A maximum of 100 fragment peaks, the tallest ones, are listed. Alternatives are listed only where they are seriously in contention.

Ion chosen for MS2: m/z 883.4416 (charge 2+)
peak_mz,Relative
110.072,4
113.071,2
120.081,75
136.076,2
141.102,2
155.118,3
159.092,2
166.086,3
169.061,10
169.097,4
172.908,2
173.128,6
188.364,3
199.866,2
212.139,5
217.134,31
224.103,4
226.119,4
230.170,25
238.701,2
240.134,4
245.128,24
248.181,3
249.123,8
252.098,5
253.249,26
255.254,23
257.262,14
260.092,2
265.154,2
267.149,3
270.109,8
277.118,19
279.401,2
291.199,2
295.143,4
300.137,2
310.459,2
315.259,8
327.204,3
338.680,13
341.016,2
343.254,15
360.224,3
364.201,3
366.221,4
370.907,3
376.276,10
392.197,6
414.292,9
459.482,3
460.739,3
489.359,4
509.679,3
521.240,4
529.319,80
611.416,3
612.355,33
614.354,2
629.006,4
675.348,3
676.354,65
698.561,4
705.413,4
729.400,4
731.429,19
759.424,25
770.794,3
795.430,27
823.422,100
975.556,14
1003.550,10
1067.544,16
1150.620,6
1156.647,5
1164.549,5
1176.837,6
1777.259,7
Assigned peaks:
| m/z | ion |
|---|---|
| 166.086 | y1 |
| 265.154 | y2 |
| 343.254 | b1 |
| 414.292 | b2 |
| 529.319 | b3 |
| 676.354 | b4 |
| 823.422 | b5 |
| 1067.544 | b7 |
| 612.355 | b4-CH4SO |
| 759.424 | b5-CH4SO |
| 1003.550 | b7-CH4SO |
| 1150.620 | b8-CH4SO |
| 315.259 | a1 |
| 795.430 | a5 |
| 217.134 | internal FP-CO |
| 245.128 | internal FP |
| 249.123 | internal FE-CO |
| 267.149 | internal FF-CO |
| 277.118 | internal FE |
| 295.143 | internal FF |
| 392.197 | internal FPF |
| 521.240 | internal PFFE |
| 120.081 | immonium F |
| 230.170 | intact tag |
Interpretation: [TMT6plex]-IADM[Oxidation]FPFFEGTVF
Certainty: 99%
Modified residues: a TMT 6/10/11-plex tag on the N-terminus and oxidation on M4; Elemental formula: C83[13C]4H121N14[15N]O22S; Cleavages seen: 8 of 12; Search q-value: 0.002; Peptide ends: one end was not made by the enzyme

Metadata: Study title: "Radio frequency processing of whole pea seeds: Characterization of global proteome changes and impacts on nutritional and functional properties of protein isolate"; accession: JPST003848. Sample: Lathyrus oleraceus subsp. oleraceus. Sample conditions: material: seed protein isolate. The peptides come from proteins digested with trypsin. Data acquired on Q Exactive.